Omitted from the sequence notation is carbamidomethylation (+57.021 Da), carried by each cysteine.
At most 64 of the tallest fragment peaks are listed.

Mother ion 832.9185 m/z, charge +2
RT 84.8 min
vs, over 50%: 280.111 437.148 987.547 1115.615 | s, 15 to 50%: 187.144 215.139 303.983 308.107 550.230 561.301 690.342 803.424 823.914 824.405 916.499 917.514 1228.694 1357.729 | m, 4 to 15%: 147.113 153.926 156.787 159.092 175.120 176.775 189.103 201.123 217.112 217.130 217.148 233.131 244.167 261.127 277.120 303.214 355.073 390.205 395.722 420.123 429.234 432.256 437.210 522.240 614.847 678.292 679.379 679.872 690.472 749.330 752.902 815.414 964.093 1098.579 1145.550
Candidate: CFELQALLEEERK
Estimated probability: 0.99
Chemical formula: C72H117N19O24S; Calculated mass: 1663.8240 Da; Mass error: -0.9 ppm; Matched intensity: 73%; Cleavages seen: 12 of 12; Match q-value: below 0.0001; Neutral mass: 1663.822 Da; Residues the ladder does not order: none
Peak identities:
- y1, 147.113
- int(FE), 277.120
- a2, 280.111
- y2, 303.214
- b2, 308.107
- int(FEL), 390.205
- y3, 432.256
- b3, 437.148
- a4, 522.240
- b4, 550.230
- y4, 561.301
- y10++, 614.847
- b5, 678.292
- y5, 690.342
- b6, 749.330
- y12++, 752.902
- y6, 803.424
- prec-H2O++, 823.914
- prec-NH3++, 824.405
- y7, 916.499
- y8, 987.547
- y9-NH3, 1098.579
- y9, 1115.615
- y10, 1228.694
- y11, 1357.729

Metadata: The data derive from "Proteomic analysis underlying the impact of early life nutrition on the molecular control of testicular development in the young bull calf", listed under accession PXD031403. Origin (species): Bos taurus. Sample conditions: material: testes parenchyma. Digested with trypsin. The instrument in this experiment was Q Exactive; ions were fragmented by HCD.